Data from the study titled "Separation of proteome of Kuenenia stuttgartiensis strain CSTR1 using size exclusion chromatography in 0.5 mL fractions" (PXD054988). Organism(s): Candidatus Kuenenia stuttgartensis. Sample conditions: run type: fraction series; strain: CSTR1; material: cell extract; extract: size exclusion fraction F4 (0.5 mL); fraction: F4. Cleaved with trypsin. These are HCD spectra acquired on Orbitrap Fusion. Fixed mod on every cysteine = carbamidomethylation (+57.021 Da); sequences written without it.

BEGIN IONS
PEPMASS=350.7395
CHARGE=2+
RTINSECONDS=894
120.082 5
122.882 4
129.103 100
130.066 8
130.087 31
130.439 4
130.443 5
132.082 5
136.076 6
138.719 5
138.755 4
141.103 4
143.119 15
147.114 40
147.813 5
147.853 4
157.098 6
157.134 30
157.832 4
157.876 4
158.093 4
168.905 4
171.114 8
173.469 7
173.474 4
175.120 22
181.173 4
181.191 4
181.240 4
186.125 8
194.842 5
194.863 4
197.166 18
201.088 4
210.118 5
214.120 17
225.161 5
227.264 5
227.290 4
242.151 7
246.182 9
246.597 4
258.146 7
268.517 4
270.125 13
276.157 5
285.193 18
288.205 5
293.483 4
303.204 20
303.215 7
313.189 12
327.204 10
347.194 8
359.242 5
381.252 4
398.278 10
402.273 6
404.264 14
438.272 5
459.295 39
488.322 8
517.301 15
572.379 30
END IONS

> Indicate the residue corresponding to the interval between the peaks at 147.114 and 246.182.
Gap 99.068: valine (V), residue mass 99.068.

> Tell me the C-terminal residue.
Lysine (K).

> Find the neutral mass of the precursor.
Taking the proton mass 1.00728 off the m/z and then multiplying by 2 gives 699.464 Da.

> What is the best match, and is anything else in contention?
{"KIGVGVK": "98%"}

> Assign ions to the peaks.
129.103	y1-18
130.087	y1-17
147.114	y1
214.120	int GVG
225.161	b2-17
246.182	y2
285.193	y3-18
303.204	y3
313.189	int GVGV
327.204	int IGVG
381.252	b4-17
398.278	b4
402.273	y4
438.272	b5-17
459.295	y5
572.379	y6

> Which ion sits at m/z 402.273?
m/z 402.273 is due to y4, that is, the last 4 residues (VGVK), charge 1+.

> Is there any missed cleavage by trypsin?
Missed after K1; count 1.

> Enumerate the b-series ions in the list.
b4.